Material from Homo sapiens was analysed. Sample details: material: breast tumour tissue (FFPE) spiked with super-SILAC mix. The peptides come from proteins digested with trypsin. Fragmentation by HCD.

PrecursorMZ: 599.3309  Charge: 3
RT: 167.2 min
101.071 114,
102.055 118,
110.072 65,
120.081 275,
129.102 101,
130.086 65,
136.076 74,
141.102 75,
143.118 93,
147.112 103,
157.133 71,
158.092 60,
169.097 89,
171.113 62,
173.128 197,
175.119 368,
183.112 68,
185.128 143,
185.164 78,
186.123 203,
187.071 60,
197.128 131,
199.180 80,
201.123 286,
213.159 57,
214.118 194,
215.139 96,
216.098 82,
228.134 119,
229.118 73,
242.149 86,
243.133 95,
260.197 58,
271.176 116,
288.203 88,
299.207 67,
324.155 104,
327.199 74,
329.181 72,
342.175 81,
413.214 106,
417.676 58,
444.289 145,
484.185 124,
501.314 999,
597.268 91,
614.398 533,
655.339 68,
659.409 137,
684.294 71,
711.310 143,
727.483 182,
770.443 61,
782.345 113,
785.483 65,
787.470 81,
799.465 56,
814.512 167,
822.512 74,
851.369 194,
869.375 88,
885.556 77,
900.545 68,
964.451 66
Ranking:
- LSPPEC(cam)LNASLLGGVLR [secure, 99%]
Modifications: carbamidomethylation on C6 | Calculated monoisotopic mass: 1794.9662 Da | Explained intensity: 55% | Bond coverage: 9 of 16 | Precursor neutral mass: 1794.971 Da
Peak labels:
mz,ion
102.055,immonium E
143.118,internal-LG-CO
158.092,y1-NH3+
171.113,internal-LG
173.128,a2+
175.119,y1+
183.112,b2-H2O+
185.164,internal-VL-CO
201.123,b2+
213.159,internal-VL
214.118,internal-GGV
228.134,internal-LN
271.176,y2-NH3+
288.203,y2+
324.155,internal-PPE
444.289,y4+
484.185,internal-PPEC(cam)
501.314,y5+
597.268,internal-PPEC(cam)L
614.398,y6+
711.310,internal-PPEC(cam)LN
727.483,y7+
814.512,y8+
885.556,y9+
964.451,b9-H2O+